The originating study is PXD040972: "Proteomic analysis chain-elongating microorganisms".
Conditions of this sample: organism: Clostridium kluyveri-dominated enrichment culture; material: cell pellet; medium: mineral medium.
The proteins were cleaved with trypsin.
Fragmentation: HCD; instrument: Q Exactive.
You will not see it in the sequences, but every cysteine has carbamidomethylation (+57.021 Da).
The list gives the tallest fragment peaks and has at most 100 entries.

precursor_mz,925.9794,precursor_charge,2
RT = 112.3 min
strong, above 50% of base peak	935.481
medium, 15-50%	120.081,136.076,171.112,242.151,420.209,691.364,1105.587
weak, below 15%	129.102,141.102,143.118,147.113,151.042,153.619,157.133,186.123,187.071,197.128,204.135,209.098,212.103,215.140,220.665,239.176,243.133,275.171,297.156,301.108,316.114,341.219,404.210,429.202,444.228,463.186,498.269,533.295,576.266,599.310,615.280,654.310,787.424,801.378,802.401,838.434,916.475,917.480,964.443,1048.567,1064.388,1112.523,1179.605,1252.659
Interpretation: VAIGEEFGLPFGTLSEGK (confidence 99%)
Modifications: none | Chemical formula: C85H131N19O27 | Monoisotopic mass: 1849.9462 Da | Precursor error: -1.0 ppm | Matched intensity: 64% | Cleavages seen: 12 of 17 | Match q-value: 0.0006 | Measured neutral mass: 1849.944 Da
Assignments: y(1) (147.113), y(2) (204.135), y(4) (420.209), y(5) (533.295), y(7) (691.364), y(8) (838.434), y(9) (935.481), y(10) (1048.567), y(11) (1105.587), y(12) (1252.659), b(2) (171.112), b(4) (341.219), b(6) (599.310), b(9) (916.475), y(1)-H2O (129.102), y(2)-H2O (186.123), a(2) (143.118), precursor-NH3²⁺ (917.480), int(GE) (187.071), int(TL-H2O) (197.128), int(TL) (215.140), int(AIG) (242.151), int(GEE) (316.114), int(GEEF) (463.186), F immonium (120.081)